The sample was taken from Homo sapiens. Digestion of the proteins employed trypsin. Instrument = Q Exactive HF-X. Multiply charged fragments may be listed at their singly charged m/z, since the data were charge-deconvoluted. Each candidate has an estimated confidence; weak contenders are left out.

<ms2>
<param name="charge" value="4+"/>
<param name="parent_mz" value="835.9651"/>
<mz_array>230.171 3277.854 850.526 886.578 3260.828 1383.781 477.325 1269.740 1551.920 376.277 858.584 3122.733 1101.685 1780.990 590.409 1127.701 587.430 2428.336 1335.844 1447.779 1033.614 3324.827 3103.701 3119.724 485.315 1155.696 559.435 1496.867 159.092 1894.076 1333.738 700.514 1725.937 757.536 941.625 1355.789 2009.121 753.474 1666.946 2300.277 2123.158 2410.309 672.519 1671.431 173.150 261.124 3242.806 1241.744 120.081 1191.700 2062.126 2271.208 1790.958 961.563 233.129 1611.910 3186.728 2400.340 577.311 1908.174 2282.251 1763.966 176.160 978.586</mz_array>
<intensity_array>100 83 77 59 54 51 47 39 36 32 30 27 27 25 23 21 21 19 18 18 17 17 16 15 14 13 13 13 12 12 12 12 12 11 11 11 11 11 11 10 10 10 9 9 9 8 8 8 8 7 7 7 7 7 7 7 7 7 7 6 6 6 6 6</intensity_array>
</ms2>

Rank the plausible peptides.
(+229.16)-K(+229.16)LGEM(+15.99)WNNLNDSEK(+229.16)QPYITK(+229.16)
Match probability: 99%

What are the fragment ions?
376.277: y1; 477.325: y2; 590.409: y3; 753.474: y4; 850.526: y5; 978.586: y6; 1335.844: y7; 1551.920: y9; 1666.946: y10; 1780.990: y11; 1894.076: y12; 587.430: b1; 700.514: b2; 757.536: b3; 886.578: b4; 1033.614: b5; 1333.738: b7; 1447.779: b8; 961.563: y6-NH3; 1763.966: y11-NH3; 1155.696: b6-CH4SO; 1269.740: b7-CH4SO; 1383.781: b8-CH4SO; 1496.867: b9-CH4SO; 1725.937: b11-CH4SO; 559.435: a1; 672.519: a2; 858.584: a4; 159.092: immonium W; 230.171: whole tag

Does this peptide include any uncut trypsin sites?
2: after K1 and K14.

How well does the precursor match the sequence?
From the calculated m/z, 835.9650, an error of +0.1 ppm follows.

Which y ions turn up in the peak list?
y1, y2, y3, y4, y5, y6, y7, y9, y10, y11 and y12.

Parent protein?
High mobility group protein B3 (HMGB3, O15347), residues 126 to 145.